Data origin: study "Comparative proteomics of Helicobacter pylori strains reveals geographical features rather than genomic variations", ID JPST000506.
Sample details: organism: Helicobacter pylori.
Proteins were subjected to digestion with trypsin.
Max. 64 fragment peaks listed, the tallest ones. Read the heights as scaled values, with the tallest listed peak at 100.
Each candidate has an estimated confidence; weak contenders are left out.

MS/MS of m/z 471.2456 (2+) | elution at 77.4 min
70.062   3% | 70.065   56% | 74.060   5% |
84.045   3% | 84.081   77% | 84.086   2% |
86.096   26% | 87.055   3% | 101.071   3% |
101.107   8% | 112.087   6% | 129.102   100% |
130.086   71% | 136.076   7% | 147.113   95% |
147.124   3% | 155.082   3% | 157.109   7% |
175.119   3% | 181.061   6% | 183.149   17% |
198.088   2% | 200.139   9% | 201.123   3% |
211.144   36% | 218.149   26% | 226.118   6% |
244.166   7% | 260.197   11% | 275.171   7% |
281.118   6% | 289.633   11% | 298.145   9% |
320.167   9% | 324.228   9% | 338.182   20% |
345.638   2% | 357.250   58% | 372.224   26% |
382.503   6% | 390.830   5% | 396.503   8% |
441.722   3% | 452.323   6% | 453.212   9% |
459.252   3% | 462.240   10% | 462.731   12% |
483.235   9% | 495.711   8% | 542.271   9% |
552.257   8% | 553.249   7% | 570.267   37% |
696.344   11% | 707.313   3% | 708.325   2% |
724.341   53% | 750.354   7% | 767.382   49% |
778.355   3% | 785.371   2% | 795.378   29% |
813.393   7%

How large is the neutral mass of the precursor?
(m/z − 1.00728) × 2 = 940.477 Da.

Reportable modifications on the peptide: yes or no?
The answer is no.

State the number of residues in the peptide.
The peptide has 8 residues.

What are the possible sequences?
1. RYYSPGAK: 0.99

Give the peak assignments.
147.11 y1 +K, 218.15 y2 +A, 275.17 y3 +G, 372.22 y4 +P, 459.25 y5 +S, 483.24 b3 +RYY, 570.27 b4 +S, 724.34 b6 +PG, 795.38 b7 +A, 129.10 y1-H2O, 130.09 y1-NH3, 200.14 y2-H2O, 201.12 y2-NH3, 552.26 b4-H2O, 707.31 b6-NH3, 778.36 b7-NH3, 542.27 a4, 696.34 a6, 767.38 a7, 462.24 precursor-H2O^2+, 462.73 precursor-NH3^2+, 155.08 internal PG, 226.12 internal PGA, 70.07 imm(P), 84.08 imm(K-NH3), 101.11 imm(K), 112.09 imm(R-NH3), 136.08 imm(Y)

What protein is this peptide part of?
ABC transporter substrate-binding protein (F7209_04490, A0ABD6HIP5, Helicobacter pylori), residues 149 to 156 (shared; other genes: 31).

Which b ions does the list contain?
b3, b4, b6 and b7.

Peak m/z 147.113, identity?
It is y1 at m/z 147.113: the last residue (K), charge 1+.

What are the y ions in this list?
y1, y2, y3, y4 and y5.